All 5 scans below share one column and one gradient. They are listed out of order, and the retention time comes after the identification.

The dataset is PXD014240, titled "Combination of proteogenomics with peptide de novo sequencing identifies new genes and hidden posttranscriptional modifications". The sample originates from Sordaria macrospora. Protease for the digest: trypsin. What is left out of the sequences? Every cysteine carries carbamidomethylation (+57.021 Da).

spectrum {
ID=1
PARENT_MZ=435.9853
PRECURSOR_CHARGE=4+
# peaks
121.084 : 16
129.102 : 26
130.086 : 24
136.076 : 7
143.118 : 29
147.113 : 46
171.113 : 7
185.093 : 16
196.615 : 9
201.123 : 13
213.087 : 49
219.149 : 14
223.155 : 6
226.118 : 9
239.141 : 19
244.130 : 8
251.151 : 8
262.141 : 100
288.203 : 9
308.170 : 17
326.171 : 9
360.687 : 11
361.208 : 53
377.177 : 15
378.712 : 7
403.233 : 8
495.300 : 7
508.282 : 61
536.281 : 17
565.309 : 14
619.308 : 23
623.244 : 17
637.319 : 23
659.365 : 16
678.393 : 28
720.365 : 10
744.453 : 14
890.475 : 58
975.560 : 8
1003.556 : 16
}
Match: AVHKELPDLTEFVDK [0.99]
Fragment ions: 129.102 y1-18, 130.086 y1-17, 143.118 a2, 147.113 y1, 171.113 b2, 185.093 internal PD-28, 213.087 internal PD, 244.130 y2-18, 262.141 y2, 308.170 b3, 326.171 internal LPD, 361.208 y3, 508.282 y4, 565.309 b5, 619.308 y5-18, 637.319 y5, 678.393 b6, 720.365 y6-18, 890.475 b8, 975.560 a9, 1003.556 b9
RT: 47.7 min

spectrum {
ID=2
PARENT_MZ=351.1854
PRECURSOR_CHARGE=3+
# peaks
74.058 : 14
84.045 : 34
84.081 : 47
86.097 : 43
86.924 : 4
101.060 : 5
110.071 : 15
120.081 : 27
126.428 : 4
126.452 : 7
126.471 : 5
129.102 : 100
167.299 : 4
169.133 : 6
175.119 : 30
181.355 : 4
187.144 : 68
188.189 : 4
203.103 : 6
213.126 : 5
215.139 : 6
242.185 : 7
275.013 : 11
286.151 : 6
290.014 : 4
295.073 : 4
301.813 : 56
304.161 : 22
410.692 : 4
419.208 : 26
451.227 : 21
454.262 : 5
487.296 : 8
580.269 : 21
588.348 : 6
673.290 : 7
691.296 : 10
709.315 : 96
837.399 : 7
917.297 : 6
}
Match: TLKEEFER [0.99]
Fragment ions: 84.045 imm E-18, 84.081 imm K-17, 86.097 imm L/I, 120.081 imm F, 175.119 y1, 187.144 a2, 215.139 b2, 242.185 internal LK, 286.151 y2-18, 304.161 y2, 410.692 y6-17^2, 419.208 y6^2, 451.227 y3, 454.262 b4-18, 580.269 y4, 709.315 y5
RT: 11.3 min

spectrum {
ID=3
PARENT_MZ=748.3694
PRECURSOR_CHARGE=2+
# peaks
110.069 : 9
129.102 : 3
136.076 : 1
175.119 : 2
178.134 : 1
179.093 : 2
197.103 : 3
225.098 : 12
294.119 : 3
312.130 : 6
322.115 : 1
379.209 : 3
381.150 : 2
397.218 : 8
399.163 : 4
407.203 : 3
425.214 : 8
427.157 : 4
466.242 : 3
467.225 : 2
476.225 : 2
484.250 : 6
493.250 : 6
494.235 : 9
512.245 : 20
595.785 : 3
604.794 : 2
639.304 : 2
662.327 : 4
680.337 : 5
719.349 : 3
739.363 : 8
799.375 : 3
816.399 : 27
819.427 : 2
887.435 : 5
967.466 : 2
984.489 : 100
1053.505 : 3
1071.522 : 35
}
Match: ISSHSPAPPEFGNR [0.99]
Fragment ions: 110.069 imm H, 175.119 y1, 197.103 internal SH-28, 225.098 internal SH, 294.119 internal SSH-18, 312.130 internal SSH, 397.218 a4, 399.163 internal SSHS, 407.203 b4-18, 425.214 b4, 476.225 y4-17, 484.250 a5, 493.250 y4, 494.235 b5-18, 512.245 b5, 595.785 y11-18^2, 604.794 y11^2, 639.304 y12-18^2, 662.327 b7-18, 680.337 b7, 719.349 y6, 739.363 parent-18^2, 799.375 y7-17, 816.399 y7, 887.435 y8, 967.466 y9-17, 984.489 y9, 1053.505 y10-18, 1071.522 y10
RT: 21.4 min

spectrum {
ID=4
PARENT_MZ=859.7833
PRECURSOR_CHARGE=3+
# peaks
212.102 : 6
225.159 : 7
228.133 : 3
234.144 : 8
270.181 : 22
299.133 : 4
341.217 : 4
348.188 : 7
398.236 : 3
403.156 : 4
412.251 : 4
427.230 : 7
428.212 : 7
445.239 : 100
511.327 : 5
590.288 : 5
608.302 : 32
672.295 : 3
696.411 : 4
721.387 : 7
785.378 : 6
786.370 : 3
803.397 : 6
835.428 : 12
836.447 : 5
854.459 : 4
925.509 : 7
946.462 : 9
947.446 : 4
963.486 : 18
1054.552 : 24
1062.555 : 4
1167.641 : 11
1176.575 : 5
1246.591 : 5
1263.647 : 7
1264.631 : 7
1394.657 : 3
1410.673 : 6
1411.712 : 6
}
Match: VAVLGAGQSAAEIFSNVQNLYPNSK [0.99]
Fragment ions: 212.102 internal PN, 228.133 internal VQ, 234.144 y2, 270.181 b3, 299.133 internal PNS, 341.217 internal AVLG, 348.188 y3, 427.230 y4-18, 428.212 y4-17, 445.239 y4, 511.327 b6, 590.288 y5-18, 608.302 y5, 721.387 y6, 835.428 y7, 925.509 b11, 946.462 y8-17, 963.486 y8, 1054.552 b12, 1062.555 y9, 1167.641 b13
RT: 85.9 min

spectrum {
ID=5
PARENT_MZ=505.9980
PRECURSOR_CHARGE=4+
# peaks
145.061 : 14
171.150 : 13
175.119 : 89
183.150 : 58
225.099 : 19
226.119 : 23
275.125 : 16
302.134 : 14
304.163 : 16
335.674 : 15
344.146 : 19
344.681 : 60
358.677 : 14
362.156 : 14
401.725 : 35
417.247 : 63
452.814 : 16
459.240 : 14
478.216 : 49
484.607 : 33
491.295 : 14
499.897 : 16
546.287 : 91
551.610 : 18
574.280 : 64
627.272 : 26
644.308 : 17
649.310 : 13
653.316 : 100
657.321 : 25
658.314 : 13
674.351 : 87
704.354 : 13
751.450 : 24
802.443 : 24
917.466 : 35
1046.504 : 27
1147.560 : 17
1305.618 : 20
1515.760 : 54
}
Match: GSSHHPLSATEDKQELER [0.99]
Fragment ions: 145.061 b2, 175.119 y1, 225.099 internal SH, 275.125 internal HH, 302.134 b6^2, 304.163 y2, 344.146 internal SHH-18, 358.677 b7^2, 362.156 internal SHH, 401.725 y6^2, 417.247 y3, 459.240 y7^2, 546.287 y4, 551.610 y14^3, 574.280 y9^2, 644.308 y11-18^2, 653.316 y11^2, 657.321 y5-17, 674.351 y5, 802.443 y6, 917.466 y7, 1046.504 y8, 1147.560 y9, 1305.618 y11, 1515.760 y13
RT: 7.0 min